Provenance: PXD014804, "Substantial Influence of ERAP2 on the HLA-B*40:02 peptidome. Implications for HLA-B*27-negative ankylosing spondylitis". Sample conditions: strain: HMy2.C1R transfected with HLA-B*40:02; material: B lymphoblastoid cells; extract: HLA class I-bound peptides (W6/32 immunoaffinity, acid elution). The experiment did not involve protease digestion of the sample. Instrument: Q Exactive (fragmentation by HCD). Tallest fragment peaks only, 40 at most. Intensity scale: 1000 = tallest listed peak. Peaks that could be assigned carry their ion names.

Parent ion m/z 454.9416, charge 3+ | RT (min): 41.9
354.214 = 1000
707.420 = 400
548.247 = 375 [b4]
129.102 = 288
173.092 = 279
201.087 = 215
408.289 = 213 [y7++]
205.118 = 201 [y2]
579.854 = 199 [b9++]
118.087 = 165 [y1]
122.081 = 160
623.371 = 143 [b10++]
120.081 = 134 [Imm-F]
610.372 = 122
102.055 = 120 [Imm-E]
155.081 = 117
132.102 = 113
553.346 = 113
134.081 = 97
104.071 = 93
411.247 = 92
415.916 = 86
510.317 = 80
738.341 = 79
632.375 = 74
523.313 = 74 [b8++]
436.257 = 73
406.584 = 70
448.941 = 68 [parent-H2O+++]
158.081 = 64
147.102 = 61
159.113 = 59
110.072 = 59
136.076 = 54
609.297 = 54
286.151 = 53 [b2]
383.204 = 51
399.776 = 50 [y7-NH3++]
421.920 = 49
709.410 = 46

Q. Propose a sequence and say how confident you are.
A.
1. REFDKKKLISV 99%

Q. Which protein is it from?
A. Heat shock protein 75 kDa, mitochondrial (TRAP1, Q12931), residues 540 to 550.

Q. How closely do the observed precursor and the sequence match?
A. Against the calculated m/z of 454.9416, the error is -0.1 ppm.

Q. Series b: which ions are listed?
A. b2, b4, b8, b9 and b10.

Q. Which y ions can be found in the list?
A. y1, y2 and y7.